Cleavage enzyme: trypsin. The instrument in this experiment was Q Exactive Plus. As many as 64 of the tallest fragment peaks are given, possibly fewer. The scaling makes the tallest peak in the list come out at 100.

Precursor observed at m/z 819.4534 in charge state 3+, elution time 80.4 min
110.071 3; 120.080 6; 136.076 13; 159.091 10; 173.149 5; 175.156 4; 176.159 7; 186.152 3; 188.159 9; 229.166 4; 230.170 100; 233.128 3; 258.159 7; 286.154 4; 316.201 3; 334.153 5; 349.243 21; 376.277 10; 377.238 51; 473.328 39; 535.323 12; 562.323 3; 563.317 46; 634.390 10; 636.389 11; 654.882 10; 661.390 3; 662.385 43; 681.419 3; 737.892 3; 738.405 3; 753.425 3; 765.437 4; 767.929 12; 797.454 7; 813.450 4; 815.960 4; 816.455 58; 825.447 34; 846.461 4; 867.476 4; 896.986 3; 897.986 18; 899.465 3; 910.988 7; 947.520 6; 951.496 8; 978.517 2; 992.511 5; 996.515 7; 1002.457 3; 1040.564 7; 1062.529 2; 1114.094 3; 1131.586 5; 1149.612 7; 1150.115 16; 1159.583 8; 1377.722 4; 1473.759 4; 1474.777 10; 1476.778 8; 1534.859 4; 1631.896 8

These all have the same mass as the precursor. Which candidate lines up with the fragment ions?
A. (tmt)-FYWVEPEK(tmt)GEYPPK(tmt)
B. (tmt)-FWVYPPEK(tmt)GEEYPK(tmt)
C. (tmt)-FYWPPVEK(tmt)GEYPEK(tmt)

Option B.

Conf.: almost certain
Ion assignments: {"intact tag": 230.170, "y10++": 816.455, "b1": 377.238, "b2": 563.317, "b3": 662.385, "y2": 473.328, "b4": 825.447, "a1": 349.243, "y11++": 897.986, "immonium Y": 136.076, "a2": 535.323, "y9++": 767.929, "y3": 636.389, "y1": 376.277, "immonium W": 159.091, "a3": 634.390, "y7++": 654.882, "y10": 1631.896, "y6": 951.496, "internal WV-CO": 258.159, "b11++": 910.988, "y13++": 1040.564, "a4": 797.454, "y12++": 947.520, "immonium F": 120.080, "b12++": 992.511, "y4": 765.437, "b10++": 846.461, "internal WV": 286.154, "internal PPEK(tmt)GE": 867.476, "y9": 1534.859, "parent-H2O+++": 813.450, "internal PEK(tmt)GEE": 899.465, "b8++": 753.425}